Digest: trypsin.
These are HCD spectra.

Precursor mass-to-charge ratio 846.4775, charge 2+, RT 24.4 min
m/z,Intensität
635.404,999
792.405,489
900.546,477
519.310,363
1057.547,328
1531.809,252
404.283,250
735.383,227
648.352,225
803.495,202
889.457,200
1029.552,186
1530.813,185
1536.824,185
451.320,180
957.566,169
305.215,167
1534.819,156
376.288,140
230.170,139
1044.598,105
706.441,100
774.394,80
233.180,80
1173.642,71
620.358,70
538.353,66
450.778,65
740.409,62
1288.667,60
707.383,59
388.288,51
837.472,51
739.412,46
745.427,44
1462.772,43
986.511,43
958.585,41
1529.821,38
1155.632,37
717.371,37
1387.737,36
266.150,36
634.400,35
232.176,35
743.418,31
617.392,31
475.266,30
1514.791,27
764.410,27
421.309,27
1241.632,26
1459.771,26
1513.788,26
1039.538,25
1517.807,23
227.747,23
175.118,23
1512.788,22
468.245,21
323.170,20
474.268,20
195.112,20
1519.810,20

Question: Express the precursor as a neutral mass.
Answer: First m/z − 1.00728, then × 2: 1690.940 Da.

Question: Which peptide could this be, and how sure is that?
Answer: [+304.2071]-VDESGPPAPSK[+304.2071] [confident]

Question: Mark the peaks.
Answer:
y(3) 635.404
b(5) 792.405
y(6) 900.546
b(2) 519.310
b(8) 1057.547
b(1) 404.283
b(4) 735.383
b(3) 648.352
y(5) 803.495
b(6) 889.457
a(8) 1029.552
y(1) 451.320
y(7) 957.566
intact tag 305.215
a(1) 376.288
y(8) 1044.598
y(4) 706.441
b(5)-H2O 774.394
y(9) 1173.642
a(3) 620.358
y(2) 538.353
y(6)++ 450.778
y(10) 1288.667
a(4) 707.383
p-H2O++ 837.472
b(7) 986.511
y(9)-H2O 1155.632
b(4)-H2O 717.371
internal PPA 266.150
y(3)-H2O 617.392
a(5) 764.410
b(10) 1241.632
b(8)-H2O 1039.538
internal GPPA 323.170
internal PP 195.112

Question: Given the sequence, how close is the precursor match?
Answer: Calculation gives m/z 846.4766, hence an error of +1.0 ppm.

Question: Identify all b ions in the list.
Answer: b1, b2, b3, b4, b5, b6, b7, b8 and b10.

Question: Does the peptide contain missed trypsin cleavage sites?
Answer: No.

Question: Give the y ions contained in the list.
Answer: y1, y2, y3, y4, y5, y6, y7, y8, y9 and y10.